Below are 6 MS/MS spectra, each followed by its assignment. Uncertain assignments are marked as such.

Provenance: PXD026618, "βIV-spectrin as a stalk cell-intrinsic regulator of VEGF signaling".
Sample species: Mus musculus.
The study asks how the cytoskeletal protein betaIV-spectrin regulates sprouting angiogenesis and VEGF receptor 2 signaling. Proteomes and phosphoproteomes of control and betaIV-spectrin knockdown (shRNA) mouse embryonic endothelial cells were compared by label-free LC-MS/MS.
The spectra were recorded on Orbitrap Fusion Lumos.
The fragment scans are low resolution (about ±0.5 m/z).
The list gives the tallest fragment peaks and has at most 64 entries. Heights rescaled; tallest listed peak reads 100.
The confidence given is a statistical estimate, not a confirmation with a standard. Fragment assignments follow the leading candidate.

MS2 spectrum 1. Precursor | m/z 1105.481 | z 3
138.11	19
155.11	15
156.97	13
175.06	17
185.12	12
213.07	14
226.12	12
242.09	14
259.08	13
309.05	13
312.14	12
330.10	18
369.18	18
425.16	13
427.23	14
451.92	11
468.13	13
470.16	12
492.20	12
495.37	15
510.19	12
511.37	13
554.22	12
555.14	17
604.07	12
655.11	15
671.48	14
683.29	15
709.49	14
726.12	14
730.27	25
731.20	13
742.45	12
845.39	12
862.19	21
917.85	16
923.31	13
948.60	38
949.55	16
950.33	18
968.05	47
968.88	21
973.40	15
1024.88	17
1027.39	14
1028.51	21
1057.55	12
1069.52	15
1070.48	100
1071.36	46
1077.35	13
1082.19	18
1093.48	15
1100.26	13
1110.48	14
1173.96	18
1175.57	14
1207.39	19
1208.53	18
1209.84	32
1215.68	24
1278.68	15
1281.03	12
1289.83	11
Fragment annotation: {"y1": 175.06, "y3": 425.16, "y6": 730.27, "y7": 845.39, "y8": 973.40, "y9": 1070.48, "y10": 1207.39, "y11": 1278.68, "y16++": 862.19, "y18++": 968.05, "y19++": 1024.88, "y20++": 1082.19, "b2": 259.08, "b3": 330.10, "y23-H3PO4++": 1209.84, "b3-H2O": 312.14, "b5-NH3 or y4-H2O": 554.22, "y6 M+1": 731.20, "y9 M+1": 1071.36, "y10 M+1": 1208.53}
Peptide: EEALQNIS[Phospho]ADDLPDSASQAAHPQDSAFSYR via the M+1 peak, 70%; alternatively EEALQNIS[Phospho]ADDLPDSASQ[Deamidated]AAHPQDSAFSYR, 10%; alternatively EEALQN[Deamidated]IS[Phospho]ADDLPDSASQAAHPQDSAFSYR, 10%
Protein match: GTPase-activating protein and VPS9 domain-containing protein 1 (Gapvd1, Q6PAR5)

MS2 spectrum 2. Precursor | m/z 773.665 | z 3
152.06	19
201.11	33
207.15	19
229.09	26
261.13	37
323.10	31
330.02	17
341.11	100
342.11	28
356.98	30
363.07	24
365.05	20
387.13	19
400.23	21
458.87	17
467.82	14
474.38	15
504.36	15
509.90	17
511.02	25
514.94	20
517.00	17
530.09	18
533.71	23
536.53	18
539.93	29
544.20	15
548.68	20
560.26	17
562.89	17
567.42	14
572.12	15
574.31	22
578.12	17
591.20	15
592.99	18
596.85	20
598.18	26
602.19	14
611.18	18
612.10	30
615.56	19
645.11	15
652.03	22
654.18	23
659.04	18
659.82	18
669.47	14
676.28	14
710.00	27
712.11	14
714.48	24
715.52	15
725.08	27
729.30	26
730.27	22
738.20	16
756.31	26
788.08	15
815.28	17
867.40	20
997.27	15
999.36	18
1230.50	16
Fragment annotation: {"y2++": 152.06, "y3": 400.23, "y4": 567.42, "y10++": 592.99, "y19+++": 654.18, "b2": 229.09, "b11++": 539.93, "b13++": 612.10, "y9-H3PO4": 999.36, "y14-H3PO4++": 710.00, "a2": 201.11}
Peptide: EVMESAVGTSSGSGQSEES[Phospho]PRK, 95%
Formula: C88H148N27O42PS
Intensity explained: 19%
Protein match: F-box only protein 28 (Fbxo28, Q8BIG4)
Stretches of unproven order: E1-V2, E4-S11, G14-E18, R21-K22

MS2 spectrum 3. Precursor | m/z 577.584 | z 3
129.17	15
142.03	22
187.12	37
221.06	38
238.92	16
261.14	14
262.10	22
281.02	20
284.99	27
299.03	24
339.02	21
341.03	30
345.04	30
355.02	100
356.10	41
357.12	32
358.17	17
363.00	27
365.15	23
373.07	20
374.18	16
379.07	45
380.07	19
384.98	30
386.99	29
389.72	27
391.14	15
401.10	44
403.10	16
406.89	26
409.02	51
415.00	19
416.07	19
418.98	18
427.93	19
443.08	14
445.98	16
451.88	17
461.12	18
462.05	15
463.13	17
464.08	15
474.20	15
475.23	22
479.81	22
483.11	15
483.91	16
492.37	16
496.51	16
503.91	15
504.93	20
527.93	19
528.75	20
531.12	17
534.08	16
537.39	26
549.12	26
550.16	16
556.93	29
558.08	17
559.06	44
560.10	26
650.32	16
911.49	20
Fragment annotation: {"y2": 262.10, "y3": 391.14, "y5": 549.12, "y6": 650.32, "y9": 911.49, "y4-H2O": 474.20, "y4-NH3": 475.23, "a2": 187.12, "y4 or b10-H3PO4++": 492.37}
Peptide: LTPTT[Phospho]PESSSTGTEDK, 30%; alternatively LT[Phospho]PTTPESSSTGTEDK, 25%; alternatively LTPT[Phospho]TPESSSTGTEDK, 10%; alternatively LTPTTPESSS[Phospho]TGTEDK, 10%

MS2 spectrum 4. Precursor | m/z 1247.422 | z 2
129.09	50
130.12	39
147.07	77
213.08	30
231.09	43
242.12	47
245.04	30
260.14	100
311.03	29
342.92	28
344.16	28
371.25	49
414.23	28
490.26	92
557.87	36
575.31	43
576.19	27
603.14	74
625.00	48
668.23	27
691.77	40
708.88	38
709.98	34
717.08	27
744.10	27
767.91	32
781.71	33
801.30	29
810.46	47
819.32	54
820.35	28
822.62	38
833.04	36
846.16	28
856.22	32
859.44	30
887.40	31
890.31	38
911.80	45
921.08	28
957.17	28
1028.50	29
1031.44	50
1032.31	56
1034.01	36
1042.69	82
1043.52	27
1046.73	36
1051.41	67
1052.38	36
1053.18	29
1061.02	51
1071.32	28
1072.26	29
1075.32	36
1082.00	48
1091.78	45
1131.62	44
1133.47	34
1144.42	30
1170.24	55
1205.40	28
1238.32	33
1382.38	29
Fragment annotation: {"y1": 147.07, "y2": 260.14, "y4": 490.26, "y7": 819.32, "y9": 1031.44, "y1-H2O": 129.09, "y2-H2O": 242.12, "a7": 957.17, "b6-NH3 or y7-H2O": 801.30, "precursor-H2O++": 1238.32, "y7 M+1": 820.35}
Peptide: DT[Phospho]YSDRS[Phospho]GS[Phospho]SS[Phospho]PDSEITELK, 15%; alternatively DT[Phospho]YSDRS[Phospho]GSS[Phospho]S[Phospho]PDSEITELK, 15%; alternatively DTYS[Phospho]DRS[Phospho]GS[Phospho]SS[Phospho]PDSEITELK, 10%; alternatively DTYS[Phospho]DRS[Phospho]GSS[Phospho]S[Phospho]PDSEITELK, 10%

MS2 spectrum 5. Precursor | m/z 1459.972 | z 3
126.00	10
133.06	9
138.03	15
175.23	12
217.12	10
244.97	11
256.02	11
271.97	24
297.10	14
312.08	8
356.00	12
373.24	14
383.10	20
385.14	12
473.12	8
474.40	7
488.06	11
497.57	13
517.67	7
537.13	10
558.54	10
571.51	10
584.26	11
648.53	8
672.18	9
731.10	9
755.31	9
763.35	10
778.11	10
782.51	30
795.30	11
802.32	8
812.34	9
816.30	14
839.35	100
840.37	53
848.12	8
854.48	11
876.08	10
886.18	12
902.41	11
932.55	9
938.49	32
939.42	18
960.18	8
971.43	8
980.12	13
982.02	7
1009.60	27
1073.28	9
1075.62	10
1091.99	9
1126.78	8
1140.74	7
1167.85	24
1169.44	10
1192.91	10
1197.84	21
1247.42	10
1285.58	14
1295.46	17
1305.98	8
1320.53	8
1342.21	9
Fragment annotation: -
Peptide: none found

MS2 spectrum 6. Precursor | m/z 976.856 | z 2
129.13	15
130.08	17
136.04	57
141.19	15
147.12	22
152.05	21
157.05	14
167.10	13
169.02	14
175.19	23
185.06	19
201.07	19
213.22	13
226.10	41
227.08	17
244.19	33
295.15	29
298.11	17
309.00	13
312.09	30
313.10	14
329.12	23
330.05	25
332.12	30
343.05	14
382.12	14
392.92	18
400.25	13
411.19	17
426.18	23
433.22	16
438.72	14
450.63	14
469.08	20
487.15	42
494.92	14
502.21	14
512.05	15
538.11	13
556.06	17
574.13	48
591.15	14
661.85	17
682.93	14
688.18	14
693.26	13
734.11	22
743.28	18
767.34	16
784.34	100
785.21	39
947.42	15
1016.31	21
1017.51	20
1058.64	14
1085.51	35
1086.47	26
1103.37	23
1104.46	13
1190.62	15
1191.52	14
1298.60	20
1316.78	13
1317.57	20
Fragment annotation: {"y1": 175.19, "y3": 329.12, "y4": 400.25, "y5": 487.15, "y6": 574.13, "y8": 784.34, "y9": 947.42, "y13++": 688.18, "y3-NH3": 312.09, "y4-H2O": 382.12, "y8-NH3": 767.34, "b7-H2O": 734.11, "y1-H2O or b2-H3PO4": 157.05, "Imm-Y": 136.04, "y8 M+1": 785.21}
Peptide: SS[Phospho]S[Phospho]VGSSSS[Phospho]YPISSAGPR, 10%; alternatively SS[Phospho]SVGS[Phospho]SSS[Phospho]YPISSAGPR, 10%; alternatively S[Phospho]SS[Phospho]VGSSSS[Phospho]YPISSAGPR, 5%; alternatively S[Phospho]SSVGS[Phospho]SSS[Phospho]YPISSAGPR, 5%